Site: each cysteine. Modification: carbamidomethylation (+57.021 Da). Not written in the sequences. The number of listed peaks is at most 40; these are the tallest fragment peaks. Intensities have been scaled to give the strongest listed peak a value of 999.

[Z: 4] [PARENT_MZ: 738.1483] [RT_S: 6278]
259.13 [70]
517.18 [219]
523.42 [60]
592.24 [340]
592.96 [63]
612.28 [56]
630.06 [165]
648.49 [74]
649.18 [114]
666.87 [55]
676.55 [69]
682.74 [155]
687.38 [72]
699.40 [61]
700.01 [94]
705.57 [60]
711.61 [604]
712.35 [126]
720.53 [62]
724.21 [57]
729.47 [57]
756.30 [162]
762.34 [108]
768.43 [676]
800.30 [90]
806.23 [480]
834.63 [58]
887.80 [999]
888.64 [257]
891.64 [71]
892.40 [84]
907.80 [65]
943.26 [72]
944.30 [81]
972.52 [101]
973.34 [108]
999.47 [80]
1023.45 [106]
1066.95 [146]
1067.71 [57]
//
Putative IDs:
1) EM(+15.99)EEIGLSTGLPLVLHGGTGIPTKDIQK - 90%
Modified residues: oxidation on M2; Chemical formula: C129H217N33O43S; Monoisotopic mass: 2948.5529 Da; Mass error: +3.8 ppm; Explained intensity: 68%; Bonds covered: 8 of 27; Organism: Staphylococcus aureus; Order taken from the database: E1-E4, G6-L7, P12-T19, G20-K28
Peak identities: b2-H2O (259.13); b4-H2O (517.18); y17³⁺ (592.24); y18³⁺ or b5-H2O (630.06); y20³⁺ (682.74); b6-H2O (687.38); y21³⁺ (711.61); y23³⁺ (768.43); b7-H2O or b15²⁺ (800.30); y24³⁺ (806.23); y17²⁺ (887.80); y18²⁺ (944.30); y19²⁺ (972.52); y9 (999.47); y20²⁺ (1023.45); y21²⁺ (1066.95)

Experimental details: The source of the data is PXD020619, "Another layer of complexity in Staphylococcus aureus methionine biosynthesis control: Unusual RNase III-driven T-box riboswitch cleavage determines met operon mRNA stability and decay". Biological source: Staphylococcus aureus subsp. aureus str. Newman. The sample: strain: Newman; material: cells; medium: chemically defined medium without methionine; treatment: methionine addition after methionine deprivation; dose: 10 mM methionine; time: 60 min after methionine addition; method: Orbitrap Elite, label-free. Peptides were produced with trypsin as the protease. Frag. method: CID. Expect fragment mass errors of up to 0.5 m/z.